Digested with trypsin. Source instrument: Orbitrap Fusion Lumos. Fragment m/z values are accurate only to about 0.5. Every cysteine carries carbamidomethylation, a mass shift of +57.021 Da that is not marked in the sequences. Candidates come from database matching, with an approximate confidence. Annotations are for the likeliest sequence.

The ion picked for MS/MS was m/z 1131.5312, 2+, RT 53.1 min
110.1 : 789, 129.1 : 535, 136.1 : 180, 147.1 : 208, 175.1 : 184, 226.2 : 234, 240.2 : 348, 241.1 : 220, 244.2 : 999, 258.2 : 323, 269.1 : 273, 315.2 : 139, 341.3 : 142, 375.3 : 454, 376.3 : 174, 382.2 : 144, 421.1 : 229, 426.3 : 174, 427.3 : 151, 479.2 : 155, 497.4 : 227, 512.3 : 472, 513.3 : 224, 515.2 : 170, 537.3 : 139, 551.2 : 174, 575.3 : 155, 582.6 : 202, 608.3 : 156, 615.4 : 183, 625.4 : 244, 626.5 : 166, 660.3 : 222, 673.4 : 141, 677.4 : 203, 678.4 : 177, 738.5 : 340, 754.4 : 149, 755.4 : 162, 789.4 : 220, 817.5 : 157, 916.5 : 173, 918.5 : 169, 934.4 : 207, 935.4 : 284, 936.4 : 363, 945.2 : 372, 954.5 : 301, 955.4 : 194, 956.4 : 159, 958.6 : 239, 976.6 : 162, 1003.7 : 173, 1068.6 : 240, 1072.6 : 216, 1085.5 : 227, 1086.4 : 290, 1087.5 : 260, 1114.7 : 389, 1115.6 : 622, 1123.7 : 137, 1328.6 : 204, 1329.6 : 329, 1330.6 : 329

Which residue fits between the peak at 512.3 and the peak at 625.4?
Here the gap is 113.1, a match for leucine or isoleucine (L/I) with its residue mass of 113.1.

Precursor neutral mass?
Neutral mass = 2 × (m/z − 1.00728) = 2261.048 Da.

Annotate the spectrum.
244.2 is y2+, 110.1 is Imm-H, 129.1 is y1-H2O+, 512.3 is y4+, 375.3 is y3+, 240.2 is b2-H2O+, 258.2 is b2+, 625.4 is y5+, 226.2 is y2-H2O+, 660.3 is b6-H2O+, 789.4 is b7-NH3+, 147.1 is y1+, 934.4 is b8+, 1328.6 is y11+, 136.1 is Imm-Y, 678.4 is b6+, 426.3 is b4-H2O+, 916.5 is b8-H2O+, 515.2 is b5+, 608.3 is y5-NH3+, 754.4 is y6+, 315.2 is b3+

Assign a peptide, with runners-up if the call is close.
* EKGEAYQQPGQYEEIHMPK (secure)